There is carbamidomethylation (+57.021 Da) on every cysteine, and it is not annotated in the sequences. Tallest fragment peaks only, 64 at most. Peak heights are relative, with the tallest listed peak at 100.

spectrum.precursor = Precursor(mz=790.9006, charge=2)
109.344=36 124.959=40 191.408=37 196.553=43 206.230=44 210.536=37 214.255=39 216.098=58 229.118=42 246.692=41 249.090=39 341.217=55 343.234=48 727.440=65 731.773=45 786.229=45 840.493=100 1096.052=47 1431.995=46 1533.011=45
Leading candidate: VEM(ox)TYTPTNGKPVK (0.60)
Measured neutral mass: 1579.787 Da
Peak labels: 343.234 y3 | 840.493 y8 | 229.118 b2

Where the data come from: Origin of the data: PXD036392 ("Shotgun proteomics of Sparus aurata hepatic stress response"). Species sampled: Sparus aurata. Experimental condition: material: liver; trial: hypoxia; time: 48 h. The proteins had been digested by trypsin. Acquisition instrument: Q Exactive.